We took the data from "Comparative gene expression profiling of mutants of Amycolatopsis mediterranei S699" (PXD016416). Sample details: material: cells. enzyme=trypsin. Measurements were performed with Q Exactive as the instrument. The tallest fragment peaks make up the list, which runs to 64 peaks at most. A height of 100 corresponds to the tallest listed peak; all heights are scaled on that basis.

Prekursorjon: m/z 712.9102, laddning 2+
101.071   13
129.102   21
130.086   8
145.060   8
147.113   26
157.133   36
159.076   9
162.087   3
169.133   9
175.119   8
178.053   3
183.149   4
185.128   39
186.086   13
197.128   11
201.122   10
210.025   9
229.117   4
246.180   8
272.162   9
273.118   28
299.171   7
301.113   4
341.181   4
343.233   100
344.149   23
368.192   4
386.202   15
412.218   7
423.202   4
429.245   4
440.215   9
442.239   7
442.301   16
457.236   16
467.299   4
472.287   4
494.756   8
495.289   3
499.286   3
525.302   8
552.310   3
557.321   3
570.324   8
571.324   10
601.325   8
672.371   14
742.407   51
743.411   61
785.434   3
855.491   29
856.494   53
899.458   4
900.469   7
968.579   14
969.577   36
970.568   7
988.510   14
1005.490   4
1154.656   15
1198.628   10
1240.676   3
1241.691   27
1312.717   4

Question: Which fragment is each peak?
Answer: y1+ = 147.11, y2+ = 246.18, y3+ = 343.23, y4+ = 442.30, y7+ = 742.41, y8+ = 855.49, y9+ = 968.58, y12+ = 1240.68, b2+ = 185.13, b3+ = 272.16, b5+ = 457.24, b6+ = 570.32, y1-H2O+ = 129.10, y1-NH3+ = 130.09, b5-NH3+ = 440.22, b6-H2O+ = 552.31, a2+ = 157.13, a5+ = 429.25, int SG = 145.06, int AS = 159.08, int VP-CO = 169.13, int GQ = 186.09, int VP = 197.13, int SGQ = 273.12, int GQL = 299.17, int GQD = 301.11, int SGQL = 386.20, Q immonium = 101.07

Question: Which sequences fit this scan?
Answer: IASGQLLGQDVPVK, 0.99

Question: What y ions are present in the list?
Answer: y1, y2, y3, y4, y7, y8, y9 and y12.

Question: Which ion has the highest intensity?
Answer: At m/z 343.233 the ion is y3+, which denotes the last 3 residues (PVK), charge 1+.